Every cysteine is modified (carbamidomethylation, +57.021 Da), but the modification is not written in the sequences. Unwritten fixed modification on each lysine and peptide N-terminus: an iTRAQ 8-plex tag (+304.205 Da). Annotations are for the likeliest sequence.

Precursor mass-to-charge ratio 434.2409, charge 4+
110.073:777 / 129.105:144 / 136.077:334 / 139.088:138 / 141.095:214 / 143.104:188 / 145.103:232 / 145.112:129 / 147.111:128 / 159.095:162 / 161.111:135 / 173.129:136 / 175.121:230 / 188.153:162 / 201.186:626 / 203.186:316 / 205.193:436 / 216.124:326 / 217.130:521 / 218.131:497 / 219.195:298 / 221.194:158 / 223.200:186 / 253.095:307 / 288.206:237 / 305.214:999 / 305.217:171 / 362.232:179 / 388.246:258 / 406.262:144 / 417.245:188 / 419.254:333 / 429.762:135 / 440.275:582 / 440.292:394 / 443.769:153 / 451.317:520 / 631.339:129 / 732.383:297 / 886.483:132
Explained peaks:
451.317,y1 +K
406.262,b1 +T
110.073,imm H
136.077,imm Y
305.214,whole tag
Interpretation: TFPAHDYFK
How sure: 90%
Modifications: only the fixed ones
Molecular formula: C69[13C]14H120N18[15N]2O20
Theoretical neutral mass: 1732.9398 Da
Mass error: -3.1 ppm
Bond coverage: 2 of 8
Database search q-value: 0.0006
Species: Felis catus
Residues whose order the peaks leave open: F2-F8

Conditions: Source organism: Felis catus. Conditions of this sample: time: 7 days post-infection. Protein cleavage by trypsin. Spectra from TripleTOF 5600.